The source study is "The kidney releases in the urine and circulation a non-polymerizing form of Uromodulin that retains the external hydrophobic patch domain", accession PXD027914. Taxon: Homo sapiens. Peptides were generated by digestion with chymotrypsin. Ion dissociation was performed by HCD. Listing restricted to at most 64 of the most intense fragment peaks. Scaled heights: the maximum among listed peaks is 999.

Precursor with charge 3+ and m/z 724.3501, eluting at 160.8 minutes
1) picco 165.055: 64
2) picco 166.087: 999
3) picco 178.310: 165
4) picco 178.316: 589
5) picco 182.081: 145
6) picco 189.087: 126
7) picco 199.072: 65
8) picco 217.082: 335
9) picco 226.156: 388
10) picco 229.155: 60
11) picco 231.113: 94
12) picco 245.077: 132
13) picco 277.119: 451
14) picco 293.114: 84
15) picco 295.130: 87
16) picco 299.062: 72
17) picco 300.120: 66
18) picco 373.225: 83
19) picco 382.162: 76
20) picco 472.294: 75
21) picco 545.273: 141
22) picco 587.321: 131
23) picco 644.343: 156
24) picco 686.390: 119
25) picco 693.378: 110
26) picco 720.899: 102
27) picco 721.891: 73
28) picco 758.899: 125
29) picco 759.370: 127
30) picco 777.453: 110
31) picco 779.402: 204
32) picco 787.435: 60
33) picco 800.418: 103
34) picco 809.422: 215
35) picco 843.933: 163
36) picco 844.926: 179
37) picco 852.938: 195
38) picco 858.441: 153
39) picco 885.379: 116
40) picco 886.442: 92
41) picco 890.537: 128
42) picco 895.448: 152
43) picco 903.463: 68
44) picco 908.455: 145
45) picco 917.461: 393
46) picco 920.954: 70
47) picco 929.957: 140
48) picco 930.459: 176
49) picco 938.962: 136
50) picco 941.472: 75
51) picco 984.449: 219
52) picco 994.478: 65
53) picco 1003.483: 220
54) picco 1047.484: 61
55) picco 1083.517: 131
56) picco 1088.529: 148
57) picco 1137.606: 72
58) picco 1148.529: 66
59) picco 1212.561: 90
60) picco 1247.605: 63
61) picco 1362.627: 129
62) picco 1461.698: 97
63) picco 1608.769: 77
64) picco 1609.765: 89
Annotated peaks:
- 166.087: y1
- 189.087: TS internal
- 199.072: SE-H2O internal
- 217.082: SE internal
- 226.156: PK internal
- 277.119: y2-H2O
- 295.130: y2
- 373.225: PKF internal
- 382.162: y3
- 472.294: PKFV internal
- 545.273: b5
- 587.321: PKFVD internal
- 644.343: b6
- 686.390: PKFVDV internal
- 721.891: b13(2+)
- 759.370: b7
- 779.402: b14(2+)
- 844.926: b15(2+)
- 858.441: b8
- 885.379: y7
- 886.442: b16-H2O(2+)
- 895.448: b16(2+)
- 929.957: b17-H2O(2+)
- 930.459: b17-H2O(2+) M+1
- 938.962: b17(2+)
- 941.472: b9-H2O
- 984.449: y8
- 994.478: b18-H2O(2+)
- 1003.483: b18(2+)
- 1083.517: y9
- 1088.529: b10
- 1212.561: y10
- 1608.769: y14-H2O
- 1609.765: y14-H2O M+1
Rank 1: GDPKFVDVTEVVRN[Deamidated]MTSEF
Match confidence: secure
Theoretical neutral mass: 2170.0252 Da
Share of listed intensity explained: 60%
Backbone bonds with an ion: 14 of 18
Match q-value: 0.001
Neutral mass: 2170.028 Da
Residues the ladder does not order: G1-F5